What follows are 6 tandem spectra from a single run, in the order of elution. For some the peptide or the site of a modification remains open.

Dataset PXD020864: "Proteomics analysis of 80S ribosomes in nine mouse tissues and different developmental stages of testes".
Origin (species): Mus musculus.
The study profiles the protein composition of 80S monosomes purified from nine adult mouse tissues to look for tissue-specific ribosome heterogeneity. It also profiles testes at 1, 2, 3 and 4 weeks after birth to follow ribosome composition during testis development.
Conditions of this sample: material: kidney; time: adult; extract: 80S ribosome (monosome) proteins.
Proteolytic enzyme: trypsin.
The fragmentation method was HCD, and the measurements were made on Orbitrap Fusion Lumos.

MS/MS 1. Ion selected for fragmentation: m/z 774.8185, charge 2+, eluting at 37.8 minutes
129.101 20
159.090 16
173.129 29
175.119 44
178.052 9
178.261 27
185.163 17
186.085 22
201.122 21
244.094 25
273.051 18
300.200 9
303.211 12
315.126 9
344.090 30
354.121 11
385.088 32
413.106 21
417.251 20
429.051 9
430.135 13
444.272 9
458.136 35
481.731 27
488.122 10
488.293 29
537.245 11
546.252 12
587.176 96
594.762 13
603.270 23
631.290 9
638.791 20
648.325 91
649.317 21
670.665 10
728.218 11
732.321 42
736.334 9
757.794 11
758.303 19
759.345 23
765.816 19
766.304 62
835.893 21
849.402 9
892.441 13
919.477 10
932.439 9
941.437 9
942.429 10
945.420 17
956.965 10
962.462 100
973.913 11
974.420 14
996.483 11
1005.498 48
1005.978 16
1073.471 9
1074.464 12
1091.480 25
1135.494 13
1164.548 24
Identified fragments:
175.119 y1+
303.211 y2+
417.251 y3+
488.293 y4+
648.325 y5+
962.462 y7+
481.731 y7++
1091.480 y8+
546.252 y8++
603.270 y9++
638.791 y10++
273.051 b2+
344.090 b3+
458.136 b4+
587.176 b5+
631.290 y5-NH3+
759.345 y6-NH3+
945.420 y7-NH3+
1073.471 y8-H2O+
1074.464 y8-NH3+
537.245 y8-H2O++
594.762 y9-NH3++
430.135 a4+
765.816 precursor-H2O++
766.304 precursor-NH3++
186.085 internal AN
244.094 internal NE
315.126 internal EAN
159.090 imm. W
Best match: C[Pyro-carbamidomethyl]EANEWQC[Carbamidomethyl]ANKR (0.75) or something else (0.25)

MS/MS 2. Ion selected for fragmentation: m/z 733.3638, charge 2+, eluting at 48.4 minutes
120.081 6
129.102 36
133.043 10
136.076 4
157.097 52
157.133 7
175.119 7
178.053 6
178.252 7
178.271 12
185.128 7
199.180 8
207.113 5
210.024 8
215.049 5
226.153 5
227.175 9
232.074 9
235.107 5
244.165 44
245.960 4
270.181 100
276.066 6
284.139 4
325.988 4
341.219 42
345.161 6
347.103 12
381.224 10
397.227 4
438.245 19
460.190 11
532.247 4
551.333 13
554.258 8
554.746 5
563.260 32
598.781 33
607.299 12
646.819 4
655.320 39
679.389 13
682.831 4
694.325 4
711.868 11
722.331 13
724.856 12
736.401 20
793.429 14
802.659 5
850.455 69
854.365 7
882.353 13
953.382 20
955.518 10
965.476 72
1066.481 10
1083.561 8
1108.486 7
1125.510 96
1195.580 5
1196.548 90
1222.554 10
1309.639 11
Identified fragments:
244.165 y2+
381.224 y3+
438.245 y4+
551.333 y5+
679.389 y7+
736.401 y8+
793.429 y9+
850.455 y10+
965.476 y11+
1125.510 y12+
563.260 y12++
1196.548 y13+
598.781 y13++
1309.639 y14+
655.320 y14++
157.097 b1+
270.181 b2+
341.219 b3+
1222.554 b13+
226.153 y2-H2O+
1108.486 y12-NH3+
554.258 y12-H2O++
554.746 y12-NH3++
129.102 a1+
724.856 precursor-NH3++
157.133 internal IA-CO
185.128 internal IA
232.074 internal AC[Carbamidomethyl]
276.066 internal C[Carbamidomethyl]D
345.161 internal IAC[Carbamidomethyl]
347.103 internal AC[Carbamidomethyl]D
133.043 imm. C(cam)
Best match: [Carbamyl]-IIAC[Carbamidomethyl]DGGGGALGHPK (0.90)
Protein's organism: Mus musculus | Order taken from the database: G9-A10, P14-K15

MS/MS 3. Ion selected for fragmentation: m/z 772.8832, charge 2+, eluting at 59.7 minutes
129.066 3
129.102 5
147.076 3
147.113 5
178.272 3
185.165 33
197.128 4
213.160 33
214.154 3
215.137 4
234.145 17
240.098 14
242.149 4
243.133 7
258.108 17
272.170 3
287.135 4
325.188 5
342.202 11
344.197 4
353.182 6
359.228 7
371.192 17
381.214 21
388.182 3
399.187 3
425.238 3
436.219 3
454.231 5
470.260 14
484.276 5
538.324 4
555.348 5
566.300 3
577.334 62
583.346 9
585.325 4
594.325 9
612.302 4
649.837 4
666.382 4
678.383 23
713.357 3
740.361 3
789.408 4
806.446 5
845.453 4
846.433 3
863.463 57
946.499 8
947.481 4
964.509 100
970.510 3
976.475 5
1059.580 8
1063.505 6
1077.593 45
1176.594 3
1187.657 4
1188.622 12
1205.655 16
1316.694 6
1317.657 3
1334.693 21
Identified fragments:
976.475 y8+
1063.505 y9+
1176.594 y10+
Best match: PAAELSPTELTEMR (0.55) or something else (0.45)

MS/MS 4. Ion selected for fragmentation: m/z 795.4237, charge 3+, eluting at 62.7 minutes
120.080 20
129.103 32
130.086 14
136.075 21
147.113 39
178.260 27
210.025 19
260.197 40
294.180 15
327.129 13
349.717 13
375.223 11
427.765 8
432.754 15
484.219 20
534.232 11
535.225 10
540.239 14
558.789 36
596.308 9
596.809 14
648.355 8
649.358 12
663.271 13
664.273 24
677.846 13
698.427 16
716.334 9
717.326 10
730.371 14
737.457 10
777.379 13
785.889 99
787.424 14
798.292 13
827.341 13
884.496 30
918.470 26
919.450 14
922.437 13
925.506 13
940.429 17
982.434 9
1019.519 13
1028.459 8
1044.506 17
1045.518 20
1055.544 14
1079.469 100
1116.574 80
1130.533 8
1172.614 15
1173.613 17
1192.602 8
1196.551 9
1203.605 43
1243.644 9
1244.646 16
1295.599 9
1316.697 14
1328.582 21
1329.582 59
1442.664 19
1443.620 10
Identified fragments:
147.113 y1+
787.424 y7+
918.470 y8+
1019.519 y9+
1116.574 y10+
558.789 y10++
1203.605 y11+
1316.697 y12+
737.457 b7+
884.496 b8+
129.103 y1-H2O+
130.086 y1-NH3+
919.450 b17-NH3++
698.427 internal PIKVLM[Oxidation]
Best match: ADPIKVLM[Oxidation]PSLSPTMEQGNIVK (0.90)
Protein's organism: Mus musculus | Termini: one end was not made by the enzyme | Order taken from the database: A1-L7, P9-S10, E16-V21

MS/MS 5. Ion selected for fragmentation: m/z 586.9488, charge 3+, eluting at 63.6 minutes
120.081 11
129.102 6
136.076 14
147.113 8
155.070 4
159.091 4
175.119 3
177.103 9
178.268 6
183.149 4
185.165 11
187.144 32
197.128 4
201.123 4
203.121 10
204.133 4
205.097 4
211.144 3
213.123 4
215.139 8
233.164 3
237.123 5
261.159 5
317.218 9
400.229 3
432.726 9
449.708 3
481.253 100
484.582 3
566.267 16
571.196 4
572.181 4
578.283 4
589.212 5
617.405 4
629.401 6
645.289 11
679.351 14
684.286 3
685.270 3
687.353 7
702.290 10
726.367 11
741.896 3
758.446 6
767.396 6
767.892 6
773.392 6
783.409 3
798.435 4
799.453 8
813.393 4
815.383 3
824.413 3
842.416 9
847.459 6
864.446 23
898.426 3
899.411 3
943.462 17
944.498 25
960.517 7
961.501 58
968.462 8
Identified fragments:
175.119 y1+
566.267 y4+
679.351 y5+
842.416 y6+
943.462 y7+
702.290 b6+
726.367 y12-H2O++
571.196 b5-H2O+
572.181 b5-NH3+
136.076 imm. Y
Best match: QC[Carbamidomethyl]QGDLITYINYNR at M+1 (0.99)
Protein's organism: Mus musculus | Order taken from the database: Q1-L6, N11-N13

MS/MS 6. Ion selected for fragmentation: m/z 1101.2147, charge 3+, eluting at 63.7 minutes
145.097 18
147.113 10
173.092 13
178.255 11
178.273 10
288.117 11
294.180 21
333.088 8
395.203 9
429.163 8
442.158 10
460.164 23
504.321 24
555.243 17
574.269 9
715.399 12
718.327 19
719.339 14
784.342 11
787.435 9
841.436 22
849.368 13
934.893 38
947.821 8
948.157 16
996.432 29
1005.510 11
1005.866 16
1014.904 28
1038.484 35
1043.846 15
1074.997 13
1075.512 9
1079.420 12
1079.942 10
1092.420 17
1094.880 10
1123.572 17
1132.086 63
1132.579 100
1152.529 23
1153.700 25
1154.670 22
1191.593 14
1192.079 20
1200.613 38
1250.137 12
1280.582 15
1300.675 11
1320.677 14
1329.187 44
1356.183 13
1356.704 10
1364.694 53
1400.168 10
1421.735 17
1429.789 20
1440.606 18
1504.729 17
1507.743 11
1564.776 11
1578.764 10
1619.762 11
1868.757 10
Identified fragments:
147.113 y1+
294.180 y2+
504.321 y4+
787.435 y7+
1429.789 y12+
715.399 y12++
841.436 y14++
1132.086 y19++
1200.613 y20++
1250.137 y21++
1300.675 y22++
1329.187 y23++
1364.694 y24++
1564.776 y28++
173.092 b2+
288.117 b3+
460.164 b5+
1038.484 b11+
1504.729 b15+
1619.762 b16+
1123.572 y19-NH3++
1191.593 y20-H2O++
1192.079 y20-NH3++
1320.677 y23-NH3++
1356.183 y24-NH3++
442.158 b5-H2O+
555.243 b6-H2O+
784.342 b9-H2O+
145.097 a2+
1094.880 precursor-H2O+++
395.203 internal GTVH
1132.579 y19++ iso1
Best match: TADGDLAGTVHPQLQDHDFEPLRPGEPIFK at M+1 (0.99)
Protein's organism: Mus musculus | Order taken from the database: T1-A2, G4-D5, P12-Q15, H17-D18, F19-R23, P24-E26, P27-I28